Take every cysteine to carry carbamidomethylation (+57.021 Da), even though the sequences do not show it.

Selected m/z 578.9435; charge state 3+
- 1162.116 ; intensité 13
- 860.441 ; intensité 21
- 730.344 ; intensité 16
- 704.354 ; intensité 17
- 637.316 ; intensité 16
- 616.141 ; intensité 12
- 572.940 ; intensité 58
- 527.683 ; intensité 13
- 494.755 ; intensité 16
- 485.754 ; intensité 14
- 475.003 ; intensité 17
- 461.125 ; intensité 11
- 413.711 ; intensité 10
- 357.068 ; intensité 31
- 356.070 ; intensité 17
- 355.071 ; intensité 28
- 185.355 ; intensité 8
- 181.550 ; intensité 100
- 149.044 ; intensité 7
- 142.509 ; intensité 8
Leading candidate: QFDASTPQSGSNPSRR
Match confidence: probable
Alternatives: none
Calculated monoisotopic mass: 1733.8081 Da
Mass error: +0.3 ppm
Explained intensity: 33%
Cleavages seen: 4 of 15
Order taken from the database: Q1-F2, D3-A4, S5-P7, S9-R16
Annotated peaks: 485.754 [y9-H2O 2+] | 494.755 [y9 2+] | 572.940 [precursor-H2O 3+] | 637.316 [y12 2+] | 730.344 [y14 2+] | 860.441 [y8]

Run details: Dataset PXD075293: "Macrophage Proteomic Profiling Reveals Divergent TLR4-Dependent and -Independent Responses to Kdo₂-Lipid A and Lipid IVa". Source organism: Mus musculus. Sample details: strain: immortalized bone-marrow-derived macrophages (iBMDM); material: cells; genotype: AOAH knockout; treatment: Pam3CSK4 priming then transfected Kdo2-lipid A (double stimulation); time: 6 h priming then 24 h transfection. Digestion: trypsin. Note that the data were acquired on LTQ Orbitrap Elite with HCD fragmentation.